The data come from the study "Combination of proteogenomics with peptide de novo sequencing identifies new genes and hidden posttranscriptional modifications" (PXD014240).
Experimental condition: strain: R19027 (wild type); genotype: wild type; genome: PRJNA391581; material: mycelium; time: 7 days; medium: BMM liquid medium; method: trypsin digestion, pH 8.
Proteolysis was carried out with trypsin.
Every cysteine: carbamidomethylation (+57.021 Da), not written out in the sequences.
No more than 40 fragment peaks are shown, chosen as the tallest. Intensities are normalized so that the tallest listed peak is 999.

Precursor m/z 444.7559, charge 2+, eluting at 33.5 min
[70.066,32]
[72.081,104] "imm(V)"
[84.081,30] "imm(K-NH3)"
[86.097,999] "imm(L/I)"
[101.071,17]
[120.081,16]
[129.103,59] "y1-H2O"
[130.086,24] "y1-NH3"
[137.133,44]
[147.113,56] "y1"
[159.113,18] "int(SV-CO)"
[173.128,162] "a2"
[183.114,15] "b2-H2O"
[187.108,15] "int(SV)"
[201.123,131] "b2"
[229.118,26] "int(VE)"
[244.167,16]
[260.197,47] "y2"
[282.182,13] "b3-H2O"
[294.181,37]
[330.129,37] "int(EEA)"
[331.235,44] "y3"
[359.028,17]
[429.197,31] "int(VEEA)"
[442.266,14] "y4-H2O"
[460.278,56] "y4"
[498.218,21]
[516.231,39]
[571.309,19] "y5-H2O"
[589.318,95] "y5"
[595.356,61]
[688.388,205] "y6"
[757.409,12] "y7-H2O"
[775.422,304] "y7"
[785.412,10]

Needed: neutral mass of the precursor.
Applying (m/z − 1.00728) × 2 yields 887.497 Da.

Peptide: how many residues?
Peptide length = 8 residues.

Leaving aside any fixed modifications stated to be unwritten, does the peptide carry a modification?
The answer is no.

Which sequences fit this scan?
ISVEEALK [99%]

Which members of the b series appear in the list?
b2.